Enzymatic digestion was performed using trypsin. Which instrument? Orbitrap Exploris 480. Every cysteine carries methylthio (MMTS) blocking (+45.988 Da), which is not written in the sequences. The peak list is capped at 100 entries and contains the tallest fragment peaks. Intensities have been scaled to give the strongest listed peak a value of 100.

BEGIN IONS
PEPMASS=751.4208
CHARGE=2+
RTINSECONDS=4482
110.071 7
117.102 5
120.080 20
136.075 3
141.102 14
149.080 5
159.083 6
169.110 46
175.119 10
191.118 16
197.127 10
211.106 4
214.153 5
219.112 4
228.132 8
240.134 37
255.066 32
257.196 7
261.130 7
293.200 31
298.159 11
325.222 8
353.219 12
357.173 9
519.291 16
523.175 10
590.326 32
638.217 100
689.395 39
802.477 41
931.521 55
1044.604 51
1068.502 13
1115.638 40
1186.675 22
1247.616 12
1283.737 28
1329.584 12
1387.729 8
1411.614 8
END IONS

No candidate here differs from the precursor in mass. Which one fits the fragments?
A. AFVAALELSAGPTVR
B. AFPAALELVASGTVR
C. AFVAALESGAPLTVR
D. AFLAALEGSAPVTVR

Option B: AFPAALELVASGTVR. b and y ion matches: 3 for A, 11 for B, 3 for C and 3 for D.

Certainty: confident, 99%
Peaks accounted for:
| m/z | ion |
|---|---|
| 120.080 | imm(F) |
| 175.119 | y1 |
| 191.118 | a2 |
| 219.112 | b2 |
| 240.134 | internal-PAA |
| 298.159 | b3-H2O |
| 353.219 | internal-PAAL |
| 519.291 | y5 |
| 590.326 | y6 |
| 689.395 | y7 |
| 802.477 | y8 |
| 931.521 | y9 |
| 1044.604 | y10 |
| 1115.638 | y11 |
| 1186.675 | y12 |
| 1283.737 | y13 |